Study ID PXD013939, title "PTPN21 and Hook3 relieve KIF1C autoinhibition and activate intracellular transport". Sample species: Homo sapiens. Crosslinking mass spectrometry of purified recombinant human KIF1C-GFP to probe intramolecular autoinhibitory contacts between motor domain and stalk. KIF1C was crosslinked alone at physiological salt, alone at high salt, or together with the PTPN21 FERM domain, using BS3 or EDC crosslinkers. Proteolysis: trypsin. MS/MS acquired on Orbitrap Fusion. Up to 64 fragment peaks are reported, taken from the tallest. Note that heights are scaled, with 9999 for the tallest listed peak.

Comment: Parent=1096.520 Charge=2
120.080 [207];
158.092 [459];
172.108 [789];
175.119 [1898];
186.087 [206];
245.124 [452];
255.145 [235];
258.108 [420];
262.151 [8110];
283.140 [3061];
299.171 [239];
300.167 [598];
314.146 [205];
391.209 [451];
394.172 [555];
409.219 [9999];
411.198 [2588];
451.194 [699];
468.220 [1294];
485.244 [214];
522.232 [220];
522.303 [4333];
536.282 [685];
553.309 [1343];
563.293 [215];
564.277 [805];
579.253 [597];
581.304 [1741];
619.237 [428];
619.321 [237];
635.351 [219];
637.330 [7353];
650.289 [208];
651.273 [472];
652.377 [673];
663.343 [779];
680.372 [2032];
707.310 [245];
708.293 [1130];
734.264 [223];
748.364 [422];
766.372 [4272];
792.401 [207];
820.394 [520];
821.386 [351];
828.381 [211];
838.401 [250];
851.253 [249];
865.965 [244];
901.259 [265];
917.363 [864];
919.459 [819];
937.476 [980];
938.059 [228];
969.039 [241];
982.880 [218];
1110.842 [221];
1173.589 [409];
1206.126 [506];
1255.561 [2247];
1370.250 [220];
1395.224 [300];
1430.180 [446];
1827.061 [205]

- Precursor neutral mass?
  Computed: 2191.025 Da. Method: (m/z − 1.00728) × 2.

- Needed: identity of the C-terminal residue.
  That is arginine (R).

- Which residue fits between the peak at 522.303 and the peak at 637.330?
  The gap amounts to 115.027; the matching residue is aspartate (D) at residue mass 115.027.

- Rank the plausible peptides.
  QEPGQQGIVPQLC(+47.98)EDLFSR [0.90]

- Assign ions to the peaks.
  m/z 409.219: y3
m/z 262.151: y2
m/z 637.330: y5
m/z 522.303: y4
m/z 766.372: y6
m/z 283.140: internal PGQ
m/z 411.198: internal PGQQ
m/z 1255.561: y10
m/z 175.119: y1
m/z 581.304: internal PGQQGI
m/z 468.220: internal PGQQG
m/z 708.293: b7-NH3
m/z 937.476: b9
m/z 917.363: y7
m/z 394.172: b4-H2O
m/z 820.394: b8-H2O
m/z 651.273: b6-NH3
m/z 158.092: y1-NH3
m/z 245.124: y2-NH3
m/z 391.209: y3-H2O
m/z 619.237: internal PQLC(+47.98)E
m/z 748.364: y6-H2O
m/z 258.108: b2
m/z 821.386: b8-NH3
m/z 838.401: b8
m/z 707.310: b7-H2O
m/z 299.171: internal QGI
m/z 619.321: y5-H2O
m/z 734.264: internal PQLC(+47.98)ED
m/z 522.232: b5-H2O
m/z 650.289: b6-H2O
m/z 120.080: immonium F
m/z 186.087: internal GQ
m/z 314.146: internal GQQ

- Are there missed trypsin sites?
  It has none.

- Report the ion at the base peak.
  m/z 409.219 is identified as y3, representing the last 3 residues (FSR), charge 1+.

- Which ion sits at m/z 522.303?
  The annotation at m/z 522.303 is y4, which stands for the last 4 residues (LFSR), charge 1+.